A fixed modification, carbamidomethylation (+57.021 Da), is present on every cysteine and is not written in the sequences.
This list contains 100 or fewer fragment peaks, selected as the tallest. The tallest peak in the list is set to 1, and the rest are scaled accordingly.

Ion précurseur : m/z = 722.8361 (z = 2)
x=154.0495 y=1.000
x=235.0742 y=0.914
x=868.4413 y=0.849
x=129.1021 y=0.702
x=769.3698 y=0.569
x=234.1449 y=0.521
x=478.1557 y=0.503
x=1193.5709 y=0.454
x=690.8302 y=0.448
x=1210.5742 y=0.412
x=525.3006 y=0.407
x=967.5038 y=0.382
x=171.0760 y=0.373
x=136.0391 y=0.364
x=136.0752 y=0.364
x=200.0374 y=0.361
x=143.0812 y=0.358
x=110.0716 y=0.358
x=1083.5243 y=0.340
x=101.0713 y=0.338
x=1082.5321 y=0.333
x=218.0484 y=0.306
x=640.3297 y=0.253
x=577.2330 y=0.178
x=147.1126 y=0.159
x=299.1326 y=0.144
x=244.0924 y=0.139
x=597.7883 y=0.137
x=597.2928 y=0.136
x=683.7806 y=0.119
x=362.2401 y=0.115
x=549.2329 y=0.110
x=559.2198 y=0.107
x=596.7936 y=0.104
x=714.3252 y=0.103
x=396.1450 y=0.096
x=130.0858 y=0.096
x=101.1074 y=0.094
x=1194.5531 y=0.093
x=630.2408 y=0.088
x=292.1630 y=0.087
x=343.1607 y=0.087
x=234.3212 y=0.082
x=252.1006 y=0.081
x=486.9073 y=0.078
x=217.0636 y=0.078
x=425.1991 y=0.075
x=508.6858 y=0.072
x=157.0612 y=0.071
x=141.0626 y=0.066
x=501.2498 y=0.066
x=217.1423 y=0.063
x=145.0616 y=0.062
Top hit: SM(ox)QDVVEDYKSK, probability 99%
Monoisotopic mass: 1443.6552 Da
Mass error: +1.7 ppm
Share of listed intensity explained: 69%
Cleavages seen: 10 of 11
Source protein: Keratin, type II cytoskeletal 1b (KRT77, Q7Z794)
Organism: Homo sapiens
Order not shown by the fragments: S1-M2
Assignments:
147.1126,y1 +K
234.1449,y2 +S
362.2401,y3 +K
525.3006,y4 +Y
640.3297,y5 +D
769.3698,y6 +E
868.4413,y7 +V
967.5038,y8 +V
1082.5321,y9 +D
1210.5742,y10 +Q
235.0742,b2 +SM(ox)
478.1557,b4 +QD
577.2330,b5 +V
129.1021,y1-H2O
130.0858,y1-NH3
1193.5709,y10-NH3
596.7936,y10-H2O(2+)
597.2928,y10-NH3(2+)
171.0760,b2-CH4SO
217.0636,b2-H2O
299.1326,b3-CH4SO
559.2198,b5-H2O
549.2329,a5
690.8302,parent-CH4SO(2+)
714.3252,parent-NH3(2+)
244.0924,int. QD
292.1630,int. YK
343.1607,int. QDV
101.0713,Imm-Q
101.1074,Imm-K
136.0752,Imm-Y

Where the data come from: The sample was sourced from Homo sapiens. The proteins were cleaved with trypsin. The technique used to fragment the peptides was HCD.